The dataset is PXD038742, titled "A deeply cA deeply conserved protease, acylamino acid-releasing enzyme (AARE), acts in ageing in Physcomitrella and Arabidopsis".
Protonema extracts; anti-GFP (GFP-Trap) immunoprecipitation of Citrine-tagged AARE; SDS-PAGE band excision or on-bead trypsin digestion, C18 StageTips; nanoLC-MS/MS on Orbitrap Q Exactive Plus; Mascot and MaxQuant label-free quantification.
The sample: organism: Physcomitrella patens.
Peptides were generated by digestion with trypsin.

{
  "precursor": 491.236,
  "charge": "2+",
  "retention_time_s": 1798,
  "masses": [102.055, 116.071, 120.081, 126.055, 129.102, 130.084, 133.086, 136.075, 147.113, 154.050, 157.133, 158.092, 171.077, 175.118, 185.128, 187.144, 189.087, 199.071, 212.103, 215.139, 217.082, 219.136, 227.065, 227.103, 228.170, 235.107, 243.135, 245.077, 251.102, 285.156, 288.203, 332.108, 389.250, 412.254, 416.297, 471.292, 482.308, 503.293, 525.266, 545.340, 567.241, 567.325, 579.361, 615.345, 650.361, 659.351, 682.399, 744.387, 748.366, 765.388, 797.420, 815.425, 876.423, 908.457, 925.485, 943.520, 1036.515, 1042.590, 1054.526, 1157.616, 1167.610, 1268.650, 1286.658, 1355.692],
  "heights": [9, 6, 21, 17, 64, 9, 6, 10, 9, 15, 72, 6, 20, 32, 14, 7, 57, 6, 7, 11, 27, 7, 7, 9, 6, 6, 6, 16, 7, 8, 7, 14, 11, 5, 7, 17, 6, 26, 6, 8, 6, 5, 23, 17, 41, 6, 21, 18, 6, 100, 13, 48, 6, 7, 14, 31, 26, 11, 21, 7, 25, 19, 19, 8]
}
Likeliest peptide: SEDFNTLR (firm)
Modifications: none; Elemental formula: C41H64N12O16; Backbone bonds with an ion: 6 of 7; Source protein: Chlorophyll a-b binding protein, chloroplastic (LOC112286823, A9TED6); Protein positions: 172-179; Precursor neutral mass: 980.457 Da
Peaks accounted for:
102.055,imm(E)
120.081,imm(F)
158.092,y1-17
175.118,y1
189.087,a2
199.071,b2-18
217.082,b2
288.203,y2
332.108,b3
389.250,y3
503.293,y4
650.361,y5
748.366,y6-17
765.388,y6
876.423,y7-18